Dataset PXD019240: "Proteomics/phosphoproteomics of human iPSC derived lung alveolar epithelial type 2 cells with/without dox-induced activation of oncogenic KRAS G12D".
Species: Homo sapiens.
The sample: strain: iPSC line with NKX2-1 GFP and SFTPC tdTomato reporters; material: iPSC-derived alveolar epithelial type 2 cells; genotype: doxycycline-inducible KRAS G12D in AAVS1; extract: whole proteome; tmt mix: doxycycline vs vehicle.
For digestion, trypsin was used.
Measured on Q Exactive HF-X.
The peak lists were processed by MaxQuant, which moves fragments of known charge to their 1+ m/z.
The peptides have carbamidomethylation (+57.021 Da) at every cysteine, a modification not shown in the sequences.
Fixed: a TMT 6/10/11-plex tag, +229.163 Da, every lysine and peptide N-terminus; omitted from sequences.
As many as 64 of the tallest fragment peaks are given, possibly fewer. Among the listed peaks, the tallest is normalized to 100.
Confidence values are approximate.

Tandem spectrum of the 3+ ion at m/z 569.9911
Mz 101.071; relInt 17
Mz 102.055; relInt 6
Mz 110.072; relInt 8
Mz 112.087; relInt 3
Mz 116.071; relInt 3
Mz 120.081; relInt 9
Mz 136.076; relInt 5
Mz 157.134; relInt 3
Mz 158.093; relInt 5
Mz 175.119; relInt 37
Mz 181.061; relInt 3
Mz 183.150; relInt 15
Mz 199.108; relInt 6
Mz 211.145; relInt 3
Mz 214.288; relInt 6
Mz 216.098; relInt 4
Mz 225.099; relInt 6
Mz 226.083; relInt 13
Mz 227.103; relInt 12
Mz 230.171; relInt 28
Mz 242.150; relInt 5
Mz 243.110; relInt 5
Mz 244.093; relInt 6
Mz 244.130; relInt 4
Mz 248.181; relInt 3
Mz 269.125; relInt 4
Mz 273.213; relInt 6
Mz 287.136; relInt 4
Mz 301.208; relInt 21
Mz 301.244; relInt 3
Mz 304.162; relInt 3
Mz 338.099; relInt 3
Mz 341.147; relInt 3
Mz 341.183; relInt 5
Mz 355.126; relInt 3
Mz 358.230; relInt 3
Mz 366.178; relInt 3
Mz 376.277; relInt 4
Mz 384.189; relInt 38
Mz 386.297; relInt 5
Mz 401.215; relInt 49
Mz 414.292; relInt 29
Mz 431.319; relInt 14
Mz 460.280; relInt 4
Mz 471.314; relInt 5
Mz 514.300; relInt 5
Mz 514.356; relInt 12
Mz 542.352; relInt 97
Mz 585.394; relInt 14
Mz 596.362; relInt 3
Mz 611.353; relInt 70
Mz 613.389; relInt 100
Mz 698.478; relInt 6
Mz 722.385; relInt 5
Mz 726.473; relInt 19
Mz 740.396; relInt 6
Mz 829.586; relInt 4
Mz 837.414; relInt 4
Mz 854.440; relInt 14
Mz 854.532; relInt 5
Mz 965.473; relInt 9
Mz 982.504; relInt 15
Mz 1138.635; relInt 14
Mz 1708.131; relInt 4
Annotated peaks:
175.119	y1
304.162	y2
401.215	y3
514.300	y4
611.353	y5
740.396	y6
854.440	y7
982.504	y8
301.208	b1
414.292	b2
542.352	b3
613.389	b4
726.473	b5
854.532	b6
158.093	y1-NH3
287.136	y2-NH3
384.189	y3-NH3
722.385	y6-H2O
837.414	y7-NH3
965.473	y8-NH3
596.362	b4-NH3
273.213	a1
386.297	a2
514.356	a3
585.394	a4
698.478	a5
183.150	internal PI-CO
199.108	internal EP-CO
211.145	internal PI
216.098	internal NE-CO
226.083	internal NE-H2O
227.103	internal EP
242.150	internal LQ
243.110	internal QN
244.093	internal NE
341.147	internal NEP
101.071	imm Q
102.055	imm E
112.087	imm R-NH3
230.171	intact tag
Best candidate: ALQALQNEPIPER (very strong)
Modifications: only the fixed ones
Mass error: -0.2 ppm
Matched intensity: 85%
Bond coverage: 12 of 12
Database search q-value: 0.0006
Protein match: Double-stranded RNA-binding protein Staufen homolog 2 (STAU2, Q9NUL3)